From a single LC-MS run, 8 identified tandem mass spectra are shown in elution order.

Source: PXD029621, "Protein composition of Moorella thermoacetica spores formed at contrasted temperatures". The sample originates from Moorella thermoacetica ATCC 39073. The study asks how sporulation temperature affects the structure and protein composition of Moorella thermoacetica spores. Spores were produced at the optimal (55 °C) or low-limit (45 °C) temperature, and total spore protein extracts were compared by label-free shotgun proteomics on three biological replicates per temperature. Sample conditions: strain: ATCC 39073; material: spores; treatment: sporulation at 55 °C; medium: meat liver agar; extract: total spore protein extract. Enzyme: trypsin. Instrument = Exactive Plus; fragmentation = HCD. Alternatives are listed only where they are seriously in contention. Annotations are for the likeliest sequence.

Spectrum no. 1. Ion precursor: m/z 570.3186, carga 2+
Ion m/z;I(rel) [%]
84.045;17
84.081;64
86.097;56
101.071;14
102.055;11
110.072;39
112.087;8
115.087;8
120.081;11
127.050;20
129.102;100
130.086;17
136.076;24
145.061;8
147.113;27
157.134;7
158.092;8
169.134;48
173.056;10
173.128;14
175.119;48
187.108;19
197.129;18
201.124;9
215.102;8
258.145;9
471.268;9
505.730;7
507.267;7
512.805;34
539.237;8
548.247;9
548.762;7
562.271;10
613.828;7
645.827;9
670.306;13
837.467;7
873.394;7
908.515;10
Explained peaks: {"y1 +R": 175.12, "y5": 471.27, "y11^2": 512.81, "b2 +DV": 215.10, "y1-NH3": 158.09, "y10-NH3": 908.52, "a2": 187.11, "a3": 258.15, "imm. L/I": 86.10, "imm. R-NH3": 112.09}
Interpretation: DVAGGRIPAGAR (0.90)
Formula: C47H82N18O15; Mass error: +1.7 ppm; Share of listed intensity explained: 27%; Cleavages seen: 4 of 11; Order not fixed by the main ion series: A3-I7, P8-A11

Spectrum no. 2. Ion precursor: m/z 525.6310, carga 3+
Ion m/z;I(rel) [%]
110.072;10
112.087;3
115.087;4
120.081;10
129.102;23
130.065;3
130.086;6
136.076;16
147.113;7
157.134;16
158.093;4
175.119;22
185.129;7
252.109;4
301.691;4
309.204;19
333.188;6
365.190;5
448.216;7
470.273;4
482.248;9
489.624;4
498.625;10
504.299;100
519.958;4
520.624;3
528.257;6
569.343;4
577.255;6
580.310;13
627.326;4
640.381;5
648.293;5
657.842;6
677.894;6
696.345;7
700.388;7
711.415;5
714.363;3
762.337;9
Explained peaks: {"y1 +R": 175.12, "b4": 470.27, "b5 +V": 569.34, "b6 +A": 640.38, "b7 +A": 711.42, "y1-NH3": 158.09, "parent-CH4SO^3": 504.30, "parent-NH3^3": 519.96, "imm. R-NH3": 112.09}
Interpretation: RLAEVAAATM(ox)TLRR (0.90)
Formula: C65H119N23O20S; Mass error: -0.7 ppm; Share of listed intensity explained: 38%; Cleavages seen: 5 of 13; Protein's organism: Moorella thermoacetica; Order not fixed by the main ion series: R1-E4, A8-R13

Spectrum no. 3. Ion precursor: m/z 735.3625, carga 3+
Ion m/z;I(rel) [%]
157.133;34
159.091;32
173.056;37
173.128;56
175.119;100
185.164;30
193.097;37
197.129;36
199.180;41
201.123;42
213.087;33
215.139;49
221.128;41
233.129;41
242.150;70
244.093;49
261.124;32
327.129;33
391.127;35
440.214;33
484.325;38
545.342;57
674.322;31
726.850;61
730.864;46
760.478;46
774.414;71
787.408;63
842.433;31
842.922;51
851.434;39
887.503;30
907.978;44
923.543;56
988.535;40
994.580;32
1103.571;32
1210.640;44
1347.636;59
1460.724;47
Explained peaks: {"y4": 545.34, "y6 +ND": 774.41, "y7 +L": 887.50, "y8 +T": 988.54, "y9 +D": 1103.57, "y11 +DE": 1347.64, "y11^2": 674.32, "y12 +I": 1460.72, "y12^2": 730.86, "y13^2 +I": 787.41, "y14^2 +Q": 851.43, "y15^2 +L": 907.98, "y14-H2O^2": 842.43, "y14-NH3^2": 842.92}
Interpretation: NGAM(ox)LQIIDEDTLNDLREK (0.90)
Formula: C91H154N26O35S; Mass error: -6.1 ppm; Share of listed intensity explained: 36%; Cleavages seen: 10 of 18; Protein's organism: Moorella thermoacetica; Order not fixed by the main ion series: N1-M4, D9-E10, N14-D15, L16-K19

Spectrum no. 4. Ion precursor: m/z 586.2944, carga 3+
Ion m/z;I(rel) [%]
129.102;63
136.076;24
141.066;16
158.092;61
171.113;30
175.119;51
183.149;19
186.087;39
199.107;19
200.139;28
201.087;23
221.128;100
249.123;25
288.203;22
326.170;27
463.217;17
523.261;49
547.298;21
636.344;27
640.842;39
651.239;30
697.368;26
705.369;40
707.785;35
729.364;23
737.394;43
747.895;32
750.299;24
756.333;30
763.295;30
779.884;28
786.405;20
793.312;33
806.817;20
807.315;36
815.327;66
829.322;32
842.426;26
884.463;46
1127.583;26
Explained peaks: {"y1 +R": 175.12, "y4 +SFN": 523.26, "y5 +L": 636.34, "y6 +T": 737.39, "y7 +F": 884.46, "y9 +DK": 1127.58, "y13^2": 786.41, "b2 +NA": 186.09, "a2": 158.09}
Interpretation: NAAEMIDKFTLSFNR (0.99)
Formula: C77H121N21O24S; Mass error: -0.0 ppm; Share of listed intensity explained: 27%; Cleavages seen: 7 of 14; Order not fixed by the main ion series: N1-A2, A3-I6, D7-K8, S12-N14

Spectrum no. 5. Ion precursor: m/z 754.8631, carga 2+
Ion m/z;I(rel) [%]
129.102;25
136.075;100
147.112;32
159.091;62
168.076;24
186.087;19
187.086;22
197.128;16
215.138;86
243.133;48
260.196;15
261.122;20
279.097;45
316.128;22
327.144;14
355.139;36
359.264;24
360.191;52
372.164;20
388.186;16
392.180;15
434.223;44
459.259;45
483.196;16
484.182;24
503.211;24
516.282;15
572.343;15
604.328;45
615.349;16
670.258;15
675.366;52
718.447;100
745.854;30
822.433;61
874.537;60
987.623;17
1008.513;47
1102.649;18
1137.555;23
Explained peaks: {"y1 +K": 147.11, "y4 +GTE": 434.22, "y6 +GI": 604.33, "y7 +A": 675.37, "y8 +F": 822.43, "y9 +W": 1008.51, "y10 +E": 1137.56, "b2 +QG": 186.09, "b3 +W": 372.16, "y1-H2O": 129.10, "b2-H2O": 168.08, "b3-NH3": 355.14, "b4-H2O": 483.20, "b4-NH3": 484.18, "b5-NH3": 670.26, "parent-H2O^2": 745.85, "imm. W": 159.09}
Interpretation: QGWEWFAGIGTEK (0.99)
Formula: C71H97N17O20; Mass error: +1.4 ppm; Share of listed intensity explained: 42%; Cleavages seen: 8 of 12; Order not fixed by the main ion series: Q1-G2, G8-I9, G10-E12
Probable co-eluting peptide: ELYDLGVPYVVIK [z=2] - b2 243.13, y2 260.20, y3 359.26, y6 718.45, y8 874.54, y9 987.62, y10 1102.65

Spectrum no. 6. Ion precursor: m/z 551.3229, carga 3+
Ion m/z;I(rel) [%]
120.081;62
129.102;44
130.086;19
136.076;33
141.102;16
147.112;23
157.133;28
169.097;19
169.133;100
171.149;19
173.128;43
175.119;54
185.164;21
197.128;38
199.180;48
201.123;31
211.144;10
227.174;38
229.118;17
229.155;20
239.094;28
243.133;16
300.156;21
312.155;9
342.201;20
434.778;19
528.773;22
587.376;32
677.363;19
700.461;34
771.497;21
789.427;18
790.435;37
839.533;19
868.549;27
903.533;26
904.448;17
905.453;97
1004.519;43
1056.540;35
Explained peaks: {"y1 +K": 147.11, "y5": 587.38, "y6 +I": 700.46, "y7 +A": 771.50, "y8 +P": 868.55, "y8^2": 434.78, "b2 +IL": 227.17, "y1-H2O": 129.10, "y1-NH3": 130.09, "y2-NH3": 229.16, "a2": 199.18, "internal IVE": 342.20}
Interpretation: ILVVDDEPAIVELVK (0.90)
Formula: C76H130N16O24; Mass error: +1.5 ppm; Share of listed intensity explained: 28%; Cleavages seen: 6 of 14; Order not fixed by the main ion series: V3-E7, V11-V14

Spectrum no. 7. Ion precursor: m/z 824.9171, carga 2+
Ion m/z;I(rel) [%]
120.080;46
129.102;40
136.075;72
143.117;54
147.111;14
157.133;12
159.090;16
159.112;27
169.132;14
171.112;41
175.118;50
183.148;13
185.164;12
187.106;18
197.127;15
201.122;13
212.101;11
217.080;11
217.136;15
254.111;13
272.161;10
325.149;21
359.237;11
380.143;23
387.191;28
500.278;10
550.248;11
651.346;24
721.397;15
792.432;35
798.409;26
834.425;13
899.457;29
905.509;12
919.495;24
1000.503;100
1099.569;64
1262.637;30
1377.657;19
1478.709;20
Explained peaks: {"y1 +R": 175.12, "y3 +LA": 359.24, "y5 +YE": 651.35, "y6 +F": 798.41, "y7 +T": 899.46, "y8 +T": 1000.50, "y9 +V": 1099.57, "y10 +Y": 1262.64, "y11 +D": 1377.66, "y12 +T": 1478.71, "b2 +AV": 171.11, "b3 +T": 272.16, "b5 +DY": 550.25, "a2": 143.12, "internal VT": 201.12, "internal TD": 217.08, "internal TDY": 380.14, "imm. F": 120.08, "imm. Y": 136.08}
Interpretation: AVTDYVTTFYELAR (0.99)
Formula: C76H113N17O24; Mass error: +3.2 ppm; Share of listed intensity explained: 63%; Cleavages seen: 10 of 13; Protein's organism: Moorella thermoacetica; Order not fixed by the main ion series: A1-V2, Y10-E11, L12-A13

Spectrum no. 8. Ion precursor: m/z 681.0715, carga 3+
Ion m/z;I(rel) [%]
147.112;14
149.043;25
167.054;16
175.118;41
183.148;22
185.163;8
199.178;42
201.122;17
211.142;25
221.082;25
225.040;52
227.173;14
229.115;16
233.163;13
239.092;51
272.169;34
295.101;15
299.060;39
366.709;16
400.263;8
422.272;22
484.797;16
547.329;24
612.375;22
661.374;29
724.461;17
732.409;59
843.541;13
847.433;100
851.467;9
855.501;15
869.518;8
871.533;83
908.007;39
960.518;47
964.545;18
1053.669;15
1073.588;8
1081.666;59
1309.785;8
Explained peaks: {"y1 +R": 175.12, "y2 +P": 272.17, "y3 +K": 400.26, "y4 +F": 547.33, "y5 +N": 661.37, "y6 +A": 732.41, "y6^2": 366.71, "y7 +D": 847.43, "y8 +I": 960.52, "y14^2": 851.47, "y15^2 +I": 908.01, "y16^2 +L": 964.55, "b2 +LL": 227.17, "b6": 724.46, "b7 +F": 871.53, "b8^2 +P": 484.80, "b9 +L": 1081.67, "b11 +ID": 1309.79, "a2": 199.18, "a7": 843.54, "a9": 1053.67, "internal PL-CO": 183.15, "internal ID-CO": 201.12, "internal PL": 211.14, "internal ID": 229.12}
Interpretation: LLIDRLFPLIDANFKPR (0.90); alternatively LLLDRLFPIIDANFKPR (0.05)
Formula: C97H157N25O23; Mass error: +2.1 ppm; Share of listed intensity explained: 70%; Cleavages seen: 14 of 16; Order not fixed by the main ion series: D4-L6